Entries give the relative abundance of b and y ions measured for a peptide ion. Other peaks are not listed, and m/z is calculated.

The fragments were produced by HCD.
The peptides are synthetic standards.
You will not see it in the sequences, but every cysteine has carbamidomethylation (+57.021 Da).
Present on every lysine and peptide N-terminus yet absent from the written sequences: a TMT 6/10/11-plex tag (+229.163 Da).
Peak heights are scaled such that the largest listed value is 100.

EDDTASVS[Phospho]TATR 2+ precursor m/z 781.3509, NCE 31
175.119   80 y(1)
276.167   14 y(2)
347.204   10 y(3)
359.213   33 b(1)
448.251   23 y(4)
474.240   59 b(2)
589.267   100 b(3)
690.314   20 b(4)
761.352   40 b(5)
848.383   32 b(6)

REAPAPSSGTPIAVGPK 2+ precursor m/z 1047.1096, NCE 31
376.276   28 y(1)
386.271   11 b(1)
473.328   39 y(2)
515.314   11 b(2)
530.350   100 y(3)
586.351   11 b(3)
629.418   28 y(4)
700.456   28 y(5)
732.904   17 b(13)^2
754.441   22 b(5)
782.438   11 b(14)^2
910.592   17 y(7)
1183.627   11 b(10)
1339.778   17 y(12)
1393.764   17 b(12)
1464.801   11 b(13)
1563.869   39 b(14)
1620.891   17 b(15)

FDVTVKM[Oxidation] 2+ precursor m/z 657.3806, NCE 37
166.053   3 y(1)
377.239   21 b(1)
492.266   100 b(2)
523.311   6 y(2)
574.858   33 b(6)^2
591.334   33 b(3)
622.380   2 y(3)
692.382   50 b(4)
723.427   5 y(4)
791.450   41 b(5)
822.496   4 y(5)
937.523   6 y(6)

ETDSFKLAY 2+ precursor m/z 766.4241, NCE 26
359.213   14 b(1)
460.260   4 b(2)
575.287   48 b(3)
583.827   28 b(6)^2
640.369   55 b(7)^2
662.319   5 b(4)
675.887   100 b(8)^2
723.460   8 y(4)
809.388   6 b(5)
870.529   5 y(5)
957.561   53 y(6)
1072.588   7 y(7)
1173.635   21 y(8)

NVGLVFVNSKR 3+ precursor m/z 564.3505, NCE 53
175.119   38 y(1)
310.208   2 y(3)^2
344.213   70 b(1)
443.282   27 b(2)
500.303   100 b(3)
532.377   1 y(2)
596.374   3 y(8)^2
613.387   59 b(4)
619.409   2 y(3)
674.419   2 y(10)^2
712.456   16 b(5)
733.452   3 y(4)
832.520   3 y(5)
859.524   3 b(6)
979.589   4 y(6)
1078.657   2 y(7)

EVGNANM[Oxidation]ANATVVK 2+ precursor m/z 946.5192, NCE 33
359.213   66 b(1)
376.276   100 y(1)
458.281   39 b(2)
475.344   55 y(2)
515.303   14 b(3)
574.413   23 y(3)
629.346   22 b(4)
675.460   18 y(4)
700.383   19 b(5)
746.497   13 y(5)
767.416   1 y(13)^2
814.426   16 b(6)
860.540   12 y(6)
931.577   11 y(7)
961.461   4 b(7)
1032.498   3 b(8)
1078.613   1 y(8)
1146.541   2 b(9)
1192.656   2 y(9)
1217.578   2 b(10)
1263.693   1 y(10)
1318.626   2 b(11)
1417.694   1 b(12)
1434.757   1 y(12)
1516.763   1 b(13)

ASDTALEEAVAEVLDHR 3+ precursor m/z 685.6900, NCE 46
175.119   41 y(1)
301.207   11 b(1)
312.178   84 y(2)
388.239   8 b(2)
427.205   3 y(3)
503.266   63 b(3)
505.275   3 y(9)^2
540.289   3 y(4)
604.314   59 b(4)
639.357   4 y(5)
675.351   100 b(5)
768.400   3 y(6)
788.435   28 b(6)
839.437   6 y(7)
917.478   14 b(7)
938.505   2 y(8)
1009.543   1 y(9)
1046.520   5 b(8)
1117.557   1 b(9)

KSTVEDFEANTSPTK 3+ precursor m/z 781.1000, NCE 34
287.692   15 y(3)^2
294.218   2 b(1)^2
331.208   2 y(4)^2
337.734   2 b(2)^2
376.276   20 y(1)
388.258   9 b(3)^2
437.792   7 b(4)^2
477.323   11 y(2)
502.313   14 b(5)^2
559.827   100 b(6)^2
574.376   70 y(3)
587.428   3 b(1)
633.361   20 b(7)^2
661.408   26 y(4)
697.882   51 b(8)^2
733.401   25 b(9)^2
762.456   11 y(5)
790.422   16 b(10)^2
840.946   4 b(11)^2
874.576   2 b(4)
876.499   7 y(6)
884.462   2 b(12)^2
947.536   5 y(7)
1003.619   2 b(5)
1076.578   2 y(8)
1118.646   4 b(6)
1223.647   1 y(9)
1265.714   1 b(7)
1394.757   1 b(8)